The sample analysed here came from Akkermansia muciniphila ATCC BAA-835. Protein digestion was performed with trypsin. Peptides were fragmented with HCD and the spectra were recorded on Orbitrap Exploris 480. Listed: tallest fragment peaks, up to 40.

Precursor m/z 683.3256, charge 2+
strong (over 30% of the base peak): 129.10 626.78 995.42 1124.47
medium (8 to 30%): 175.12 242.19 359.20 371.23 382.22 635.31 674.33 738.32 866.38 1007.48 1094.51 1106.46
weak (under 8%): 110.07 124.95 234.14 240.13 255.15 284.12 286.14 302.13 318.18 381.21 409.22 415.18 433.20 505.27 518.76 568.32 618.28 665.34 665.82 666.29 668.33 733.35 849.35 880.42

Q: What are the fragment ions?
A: 175.12 y(1), 242.19 b(2), 371.23 b(3), 409.22 y(3), 626.78 y(10)++, 635.31 y(5), 738.32 y(6), 849.35 y(7)-NH3, 866.38 y(7), 995.42 y(8), 1106.46 y(9)-H2O, 1124.47 y(9)

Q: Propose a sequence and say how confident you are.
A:
1. LKEEQCPEAYR, secure
Probably mixed in: LSERFSSAESPR, 2+, precursor 683.34. Ions: 359.20 y(3), 880.42 y(8), 1007.48 b(9), 1094.51 b(10)